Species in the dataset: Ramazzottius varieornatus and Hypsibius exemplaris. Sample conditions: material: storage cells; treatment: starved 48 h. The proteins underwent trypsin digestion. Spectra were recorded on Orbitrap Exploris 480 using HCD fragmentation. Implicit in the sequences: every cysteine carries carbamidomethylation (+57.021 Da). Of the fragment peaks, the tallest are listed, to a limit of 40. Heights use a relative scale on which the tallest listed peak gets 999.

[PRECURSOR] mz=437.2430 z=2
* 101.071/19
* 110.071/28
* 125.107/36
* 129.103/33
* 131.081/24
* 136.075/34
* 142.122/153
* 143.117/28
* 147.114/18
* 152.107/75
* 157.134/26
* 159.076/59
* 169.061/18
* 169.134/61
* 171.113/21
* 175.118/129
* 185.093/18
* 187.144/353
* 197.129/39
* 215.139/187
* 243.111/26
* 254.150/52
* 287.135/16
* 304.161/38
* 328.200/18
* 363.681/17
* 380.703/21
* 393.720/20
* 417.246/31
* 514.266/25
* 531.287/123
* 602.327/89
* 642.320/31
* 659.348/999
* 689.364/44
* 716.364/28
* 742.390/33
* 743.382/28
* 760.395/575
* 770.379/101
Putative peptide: LTGANLER
Estimated probability: 99%
Calculated mass: 872.4716 Da | Precursor mass error: -0.2 ppm | Explained intensity: 78% | Observed mass: 872.471 Da | Stretches of unproven order: none
Annotated peaks: internal-TG-CO (131.081); internal-TG (159.076); y1+ (175.118); a2+ (187.144); b2-H2O+ (197.129); b2+ (215.139); internal-GAN (243.111); b3-H2O+ (254.150); y2-NH3+ (287.135); y2+ (304.161); y7++ (380.703); y3+ (417.246); y4-NH3+ (514.266); y4+ (531.287); y5+ (602.327); y6-NH3+ (642.320); y6+ (659.348); y7-H2O+ (742.390); y7+ (760.395)